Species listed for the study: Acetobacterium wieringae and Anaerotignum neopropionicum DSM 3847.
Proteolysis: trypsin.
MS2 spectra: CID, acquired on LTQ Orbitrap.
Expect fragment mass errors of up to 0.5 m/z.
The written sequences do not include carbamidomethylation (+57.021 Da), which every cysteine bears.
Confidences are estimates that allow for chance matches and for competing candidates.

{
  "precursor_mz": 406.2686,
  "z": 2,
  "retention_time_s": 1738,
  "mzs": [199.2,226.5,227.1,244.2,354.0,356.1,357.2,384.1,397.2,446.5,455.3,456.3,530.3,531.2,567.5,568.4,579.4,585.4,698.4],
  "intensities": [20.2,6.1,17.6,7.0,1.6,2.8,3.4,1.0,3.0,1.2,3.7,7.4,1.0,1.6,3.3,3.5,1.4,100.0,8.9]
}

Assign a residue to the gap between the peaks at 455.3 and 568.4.
The difference is 113.1, which corresponds to leucine or isoleucine (L/I), residue mass 113.1.

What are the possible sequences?
- LLEVLPK	99%

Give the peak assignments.
199.2 a2, 227.1 b2, 244.2 y2, 356.1 b3, 357.2 y3, 397.2 p-18^2+, 455.3 b4, 456.3 y4, 568.4 b5, 585.4 y5, 698.4 y6